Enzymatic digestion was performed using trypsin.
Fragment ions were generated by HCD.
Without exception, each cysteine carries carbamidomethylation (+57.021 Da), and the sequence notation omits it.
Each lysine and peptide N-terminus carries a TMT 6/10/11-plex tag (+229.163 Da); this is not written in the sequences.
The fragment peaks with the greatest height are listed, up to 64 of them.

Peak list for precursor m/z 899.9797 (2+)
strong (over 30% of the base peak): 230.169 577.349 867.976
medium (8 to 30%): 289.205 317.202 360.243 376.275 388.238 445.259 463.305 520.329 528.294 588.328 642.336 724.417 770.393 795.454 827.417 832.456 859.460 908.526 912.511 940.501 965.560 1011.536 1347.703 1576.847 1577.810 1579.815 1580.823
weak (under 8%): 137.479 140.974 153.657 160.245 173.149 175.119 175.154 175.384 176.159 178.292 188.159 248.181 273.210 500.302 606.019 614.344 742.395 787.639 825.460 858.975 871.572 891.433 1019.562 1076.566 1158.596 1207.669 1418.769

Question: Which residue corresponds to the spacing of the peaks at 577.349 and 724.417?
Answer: The observed gap, 147.068, agrees with the residue mass of phenylalanine (F), 147.068.

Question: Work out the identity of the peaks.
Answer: 376.275 y1 +K, 463.305 y2 +S, 520.329 y3 +G, 577.349 y4 +G, 724.417 y5 +F, 795.454 y6 +A, 965.560 y8 +GL, 1207.669 y10 +NQ, 317.202 b1 +S, 388.238 b2 +A, 445.259 b3 +G, 528.294 b4-CH4SO, 642.336 b5-CH4SO, 770.393 b6-CH4SO, 827.417 b7-CH4SO, 940.501 b8-CH4SO, 1011.536 b9-CH4SO, 289.205 a1, 360.243 a2, 867.976 prec-CH4SO 2+, 230.169 whole tag

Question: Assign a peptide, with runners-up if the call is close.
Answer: SAGM(+15.99)NQGLAFGGSK
Match confidence: 0.99

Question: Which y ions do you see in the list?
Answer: y1, y2, y3, y4, y5, y6, y8 and y10.

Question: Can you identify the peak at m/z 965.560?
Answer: m/z 965.560 represents y8, namely the last 8 residues (GLAFGGSK), charge 1+.

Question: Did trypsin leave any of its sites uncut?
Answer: None present.